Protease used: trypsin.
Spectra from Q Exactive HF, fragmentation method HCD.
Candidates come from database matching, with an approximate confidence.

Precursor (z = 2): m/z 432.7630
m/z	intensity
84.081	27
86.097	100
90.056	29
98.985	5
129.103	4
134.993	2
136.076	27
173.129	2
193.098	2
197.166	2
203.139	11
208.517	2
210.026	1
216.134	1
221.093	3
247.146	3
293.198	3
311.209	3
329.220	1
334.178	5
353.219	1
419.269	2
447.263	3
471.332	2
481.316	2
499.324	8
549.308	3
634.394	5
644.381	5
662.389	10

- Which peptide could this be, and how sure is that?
  KSILGYLA
ID confidence: very high, 99%

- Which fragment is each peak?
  {"y1": 90.056, "y2": 203.139, "b2": 216.134, "b3": 329.220, "b5": 499.324, "b6": 662.389, "b3-H2O": 311.209, "b5-H2O": 481.316, "b6-H2O": 644.381, "a5": 471.332, "a6": 634.394, "int GY-CO": 193.098, "int GY": 221.093, "int LGY": 334.178, "int ILGY": 447.263, "imm K-NH3": 84.081, "imm L/I": 86.097, "imm Y": 136.076}

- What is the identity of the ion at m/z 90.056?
  m/z 90.056 = y1; the last residue (A), charge 1+.